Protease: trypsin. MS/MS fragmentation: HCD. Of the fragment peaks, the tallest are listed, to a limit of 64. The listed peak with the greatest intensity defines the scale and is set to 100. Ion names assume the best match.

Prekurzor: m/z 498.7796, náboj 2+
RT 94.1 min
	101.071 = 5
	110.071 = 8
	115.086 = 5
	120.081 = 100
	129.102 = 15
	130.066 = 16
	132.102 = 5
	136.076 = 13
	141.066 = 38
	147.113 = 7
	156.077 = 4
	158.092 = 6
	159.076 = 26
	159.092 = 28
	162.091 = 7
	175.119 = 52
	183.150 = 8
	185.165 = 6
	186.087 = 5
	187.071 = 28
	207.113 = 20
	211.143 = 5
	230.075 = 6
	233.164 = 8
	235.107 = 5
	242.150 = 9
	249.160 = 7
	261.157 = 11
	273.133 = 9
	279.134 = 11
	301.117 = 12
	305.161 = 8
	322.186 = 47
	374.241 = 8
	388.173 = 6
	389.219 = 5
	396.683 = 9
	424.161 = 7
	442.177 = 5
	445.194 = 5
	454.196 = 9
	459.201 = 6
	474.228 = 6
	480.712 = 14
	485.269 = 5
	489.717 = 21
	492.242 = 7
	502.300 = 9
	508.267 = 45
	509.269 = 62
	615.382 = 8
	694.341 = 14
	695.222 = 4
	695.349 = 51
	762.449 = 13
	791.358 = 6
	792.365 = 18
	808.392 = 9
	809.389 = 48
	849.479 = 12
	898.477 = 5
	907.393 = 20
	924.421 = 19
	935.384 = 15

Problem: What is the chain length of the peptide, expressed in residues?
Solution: It has 8 residues.

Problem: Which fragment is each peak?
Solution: 147.11 y1 +K, 261.16 y2 +N, 374.24 y3 +L, 502.30 y4 +Q, 615.38 y5 +L, 762.45 y6 +F, 849.48 y7 +S, 235.11 b2 +FS, 129.10 y1-H2O, 485.27 y4-NH3, 207.11 a2, 101.07 immonium Q, 120.08 immonium F

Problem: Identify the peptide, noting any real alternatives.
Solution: FSFLQLNK
Reliability: 0.99

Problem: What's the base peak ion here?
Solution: For m/z 120.081, the assignment is immonium F: the immonium ion of phenylalanine.

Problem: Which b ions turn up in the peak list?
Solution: b2.

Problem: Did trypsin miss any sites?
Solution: There are none.

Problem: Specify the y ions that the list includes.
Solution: y1, y2, y3, y4, y5, y6 and y7.